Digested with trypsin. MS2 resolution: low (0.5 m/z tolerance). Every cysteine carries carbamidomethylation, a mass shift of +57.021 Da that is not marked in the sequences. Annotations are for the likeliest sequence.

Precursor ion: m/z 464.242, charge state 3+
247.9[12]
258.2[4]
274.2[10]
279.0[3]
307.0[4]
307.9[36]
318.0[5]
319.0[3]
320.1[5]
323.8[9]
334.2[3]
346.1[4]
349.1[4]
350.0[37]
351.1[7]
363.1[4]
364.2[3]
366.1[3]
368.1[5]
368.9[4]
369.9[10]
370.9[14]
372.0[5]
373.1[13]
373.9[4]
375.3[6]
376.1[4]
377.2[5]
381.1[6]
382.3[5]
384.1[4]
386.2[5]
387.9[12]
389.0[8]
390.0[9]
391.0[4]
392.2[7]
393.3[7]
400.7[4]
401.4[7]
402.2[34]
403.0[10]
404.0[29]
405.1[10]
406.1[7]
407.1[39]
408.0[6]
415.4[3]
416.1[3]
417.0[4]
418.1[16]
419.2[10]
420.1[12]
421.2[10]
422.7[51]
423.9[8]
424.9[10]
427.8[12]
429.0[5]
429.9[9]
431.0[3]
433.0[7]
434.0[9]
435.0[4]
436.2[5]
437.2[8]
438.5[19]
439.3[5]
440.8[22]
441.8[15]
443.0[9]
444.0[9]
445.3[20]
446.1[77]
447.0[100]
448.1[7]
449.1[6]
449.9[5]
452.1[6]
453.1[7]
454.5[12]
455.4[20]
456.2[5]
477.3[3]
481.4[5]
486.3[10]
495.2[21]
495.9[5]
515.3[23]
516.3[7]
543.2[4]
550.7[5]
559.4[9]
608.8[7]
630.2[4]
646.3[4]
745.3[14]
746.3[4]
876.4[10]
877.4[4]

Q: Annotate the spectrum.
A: 274.2 -> y2, 402.2 -> y3, 515.3 -> y4, 646.3 -> y5, 323.8 -> y5^2+, 424.9 -> y7^2+, 543.2 -> b5, 630.2 -> b6, 745.3 -> b7, 373.1 -> b7^2+, 876.4 -> b8, 438.5 -> b8^2+, 559.4 -> b10^2+, 429.9 -> b8-H2O^2+, 486.3 -> b9-H2O^2+, 516.3 -> y4 isotope, 746.3 -> b7 isotope, 877.4 -> b8 isotope

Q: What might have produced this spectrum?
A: DRLSASDMLQVR
Conf.: confident, 99%

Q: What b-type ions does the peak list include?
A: b5, b6, b7, b8 and b10.

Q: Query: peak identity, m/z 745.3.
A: m/z: 745.3 | Ion: b7 | Description: the first 7 residues (DRLSASD), charge 1+